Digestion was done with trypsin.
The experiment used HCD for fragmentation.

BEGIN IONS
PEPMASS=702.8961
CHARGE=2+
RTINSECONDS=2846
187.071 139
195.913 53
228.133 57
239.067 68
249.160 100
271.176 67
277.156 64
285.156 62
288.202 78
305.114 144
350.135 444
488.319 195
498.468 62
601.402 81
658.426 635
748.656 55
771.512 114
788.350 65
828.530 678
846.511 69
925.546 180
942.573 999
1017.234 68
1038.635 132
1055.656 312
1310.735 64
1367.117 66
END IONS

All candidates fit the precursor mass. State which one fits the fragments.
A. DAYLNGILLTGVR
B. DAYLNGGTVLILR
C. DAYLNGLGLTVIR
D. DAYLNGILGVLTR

(C)
Match counts for b and y ions: 7 for A, 7 for B, 10 for C and 8 for D.

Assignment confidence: 99%
Assigned peaks: 288.202 -> y2; 488.319 -> y4; 601.402 -> y5; 658.426 -> y6; 771.512 -> y7; 828.530 -> y8; 942.573 -> y9; 1055.656 -> y10; 187.071 -> b2; 350.135 -> b3; 271.176 -> y2-NH3; 925.546 -> y9-NH3; 1038.635 -> y10-NH3; 228.133 -> int. LN; 249.160 -> int. YL-CO; 277.156 -> int. YL; 285.156 -> int. LNG